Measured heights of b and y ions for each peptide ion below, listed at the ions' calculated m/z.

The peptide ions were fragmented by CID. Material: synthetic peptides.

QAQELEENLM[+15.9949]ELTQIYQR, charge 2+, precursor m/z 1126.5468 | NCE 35
328.162 | 10 <b3>
457.204 | 17 <b4>
466.241 | 964 <y3>
570.288 | 38 <b5>
579.325 | 637 <y4>
599.300 | 19 <y9++>
699.331 | 54 <b6>
707.383 | 569 <y5>
777.385 | 12 <y12++>
808.431 | 1000 <y6>
828.373 | 71 <b7>
841.906 | 8 <y13++>
898.448 | 22 <y14++>
921.515 | 333 <y7>
942.416 | 56 <b8>
962.970 | 19 <y15++>
1026.999 | 94 <y16++>
1050.558 | 394 <y8>
1055.500 | 124 <b9>
1062.518 | 25 <y17++>
1197.593 | 418 <y9>
1202.536 | 83 <b10>
1310.677 | 190 <y10>
1331.578 | 116 <b11>
1424.720 | 286 <y11>
1444.662 | 247 <b12>
1545.710 | 128 <b13>
1553.763 | 243 <y12>
1673.769 | 125 <b14>
1682.805 | 188 <y13>
1786.853 | 312 <b15>
1795.890 | 62 <y14>
1924.932 | 32 <y15>
1949.916 | 60 <b16>

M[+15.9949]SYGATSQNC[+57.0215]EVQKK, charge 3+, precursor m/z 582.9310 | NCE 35
202.137 | 2 <y3++>
235.075 | 102 <b2>
275.208 | 11 <y2>
316.192 | 18 <y5++>
396.208 | 11 <y6++>
398.138 | 132 <b3>
403.266 | 17 <y3>
453.229 | 24 <y7++>
455.159 | 21 <b4>
502.335 | 26 <y4>
517.258 | 49 <y8++>
526.197 | 43 <b5>
560.774 | 105 <y9++>
611.298 | 222 <y10++>
627.244 | 13 <b6>
631.377 | 23 <y5>
646.817 | 235 <y11++>
675.328 | 798 <y12++>
714.276 | 11 <b7>
756.859 | 1000 <y13++>
791.408 | 92 <y6>
800.375 | 322 <y14++>
800.840 | 322 <b14++>
842.335 | 14 <b8>
905.451 | 25 <y7>
956.378 | 2 <b9>
1033.510 | 3 <y8>
1116.408 | 1 <b10>
1120.542 | 5 <y9>
1221.589 | 3 <y10>
1245.451 | 3 <b11>
1344.520 | 1 <b12>

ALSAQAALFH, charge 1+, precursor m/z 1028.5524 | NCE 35
416.229 | 188 <y3>
471.256 | 95 <b5>
487.266 | 330 <y4>
542.293 | 46 <b6>
558.303 | 290 <y5>
613.330 | 595 <b7>
686.362 | 112 <y6>
726.414 | 818 <b8>
757.399 | 227 <y7>
844.431 | 226 <y8>
873.483 | 1000 <b9>
957.515 | 36 <y9>

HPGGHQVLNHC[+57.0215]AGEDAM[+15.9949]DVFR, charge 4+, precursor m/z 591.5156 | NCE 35
175.085 | 37 <b4++>
175.119 | 37 <y1>
205.431 | 22 <b6+++>
211.132 | 44 <y3++>
235.119 | 564 <b2>
276.149 | 196 <b8+++>
292.140 | 33 <b3>
307.643 | 105 <b6++>
314.163 | 42 <b9+++>
322.187 | 226 <y2>
342.163 | 172 <y5++>
349.162 | 65 <b4>
357.178 | 170 <b7++>
377.681 | 281 <y6++>
413.193 | 330 <b11+++>
421.256 | 179 <y3>
435.195 | 118 <y7++>
436.872 | 311 <b12+++>
455.879 | 142 <b13+++>
475.196 | 77 <y12+++>
486.221 | 281 <b5>
498.893 | 284 <b14+++>
499.716 | 336 <y8++>
513.210 | 177 <y13+++>
528.227 | 196 <y9++>
536.283 | 590 <y4>
537.236 | 1000 <b15+++>
539.271 | 191 <b10++>
550.905 | 139 <y14+++>
560.915 | 438 <b16+++>
563.745 | 362 <y10++>
583.928 | 173 <y15+++>
609.927 | 317 <b17+++>
614.279 | 120 <b6>
619.286 | 138 <b11++>
626.614 | 53 <y16+++>
643.761 | 147 <y11++>
648.269 | 167 <b18+++>
654.804 | 105 <b12++>
672.300 | 122 <y17+++>
681.292 | 58 <b19+++>
683.315 | 430 <b13++>
683.318 | 430 <y5>
691.307 | 90 <y18+++>
710.314 | 184 <y19+++>
712.290 | 163 <y12++>
713.348 | 51 <b7>
730.314 | 83 <b20+++>
742.665 | 771 <y20+++>
747.836 | 246 <b14++>
754.355 | 231 <y6>
769.312 | 90 <y13++>
805.350 | 525 <b15++>
825.854 | 229 <y14++>
840.868 | 322 <b16++>
869.382 | 126 <y7>
875.388 | 118 <y15++>
914.386 | 53 <b17++>
939.417 | 92 <y16++>
940.475 | 83 <b9>
998.425 | 33 <y8>
1021.434 | 31 <b19++>
1036.457 | 80 <y18++>
1055.446 | 127 <y9>
1126.483 | 42 <y10>
1286.514 | 3 <y11>

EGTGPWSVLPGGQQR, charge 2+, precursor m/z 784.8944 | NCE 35
288.119 | 1 <b3>
303.178 | 5 <y2>
345.140 | 2 <b4>
378.212 | 1 <y7++>
431.236 | 5 <y3>
442.193 | 4 <b5>
471.262 | 3 <y9++>
488.258 | 13 <y4>
545.279 | 30 <y5>
564.301 | 13 <y10++>
612.828 | 43 <y11++>
628.273 | 18 <b6>
641.339 | 23 <y12++>
642.332 | 1000 <y6>
691.862 | 16 <y13++>
715.305 | 8 <b7>
720.373 | 11 <y14++>
755.416 | 349 <y7>
814.373 | 23 <b8>
854.484 | 71 <y8>
927.457 | 148 <b9>
941.516 | 103 <y9>
1024.510 | 8 <b10>
1081.531 | 4 <b11>
1127.596 | 7 <y10>
1138.553 | 3 <b12>
1224.648 | 19 <y11>
1266.611 | 6 <b13>
1281.670 | 5 <y12>
1382.718 | 1 <y13>
1394.670 | 7 <b14>
1439.739 | 1 <y14>